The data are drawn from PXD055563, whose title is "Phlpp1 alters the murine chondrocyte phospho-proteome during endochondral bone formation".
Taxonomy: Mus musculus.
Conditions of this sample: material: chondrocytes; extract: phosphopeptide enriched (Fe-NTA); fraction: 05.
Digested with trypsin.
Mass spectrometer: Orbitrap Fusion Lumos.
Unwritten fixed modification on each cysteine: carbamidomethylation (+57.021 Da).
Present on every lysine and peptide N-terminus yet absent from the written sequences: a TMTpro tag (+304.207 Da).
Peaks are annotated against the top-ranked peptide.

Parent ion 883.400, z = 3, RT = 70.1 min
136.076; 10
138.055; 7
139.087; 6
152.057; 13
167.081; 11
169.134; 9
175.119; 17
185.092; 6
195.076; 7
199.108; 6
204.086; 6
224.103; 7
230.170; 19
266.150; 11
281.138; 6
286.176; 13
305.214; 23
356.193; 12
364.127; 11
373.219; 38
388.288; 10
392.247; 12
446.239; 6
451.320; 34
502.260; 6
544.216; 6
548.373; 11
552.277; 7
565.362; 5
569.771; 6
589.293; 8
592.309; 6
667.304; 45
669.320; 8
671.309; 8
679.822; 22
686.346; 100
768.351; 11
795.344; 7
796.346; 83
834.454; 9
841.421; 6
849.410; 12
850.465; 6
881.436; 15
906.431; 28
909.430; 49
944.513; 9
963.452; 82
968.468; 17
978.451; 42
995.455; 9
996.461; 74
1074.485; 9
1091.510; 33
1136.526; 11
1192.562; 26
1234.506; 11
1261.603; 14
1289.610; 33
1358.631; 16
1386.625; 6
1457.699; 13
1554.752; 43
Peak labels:
175.12: y1 +R
373.22: y3 +PT
502.26: y4 +E
589.29: y5 +S
686.35: y6 +P
849.41: y7 +Y
906.43: y8 +G
963.45: y9 +G
1091.51: y10 +Q
1289.61: y12 +PT
392.25: b1 +S
552.28: b2 +C
667.30: b3 +D
796.35: b4 +E
909.43: b5 +L
996.46: b6 +S
356.19: y3-NH3
669.32: y6-NH3
1074.49: y10-NH3
1358.63: y13-H3PO4
679.82: y13-H3PO4++
1457.70: y14-H3PO4
1554.75: y15-H3PO4
978.45: b6-H2O
1261.60: b9-H3PO4
768.35: a4
881.44: a5
968.47: a6
167.08: internal-SP-H2O
185.09: internal-SP
199.11: internal-PT
364.13: internal-PVS(+79.97)
136.08: imm Y
305.21: whole tag
Shortlist:
1. SCDELSPVS(+79.97)PTQGGYPSEPTR	99%
Mods: phosphorylation on S9 | Molecular formula: C102[13C]7H172N27[15N]2O43PS | Calculated monoisotopic mass: 2647.1798 Da | Share of listed intensity explained: 76% | Bonds covered: 16 of 20 | Protein: Protein TANC2 (Tanc2, A2A690) | Protein's organism: Mus musculus | Precursor neutral mass: 2647.178 Da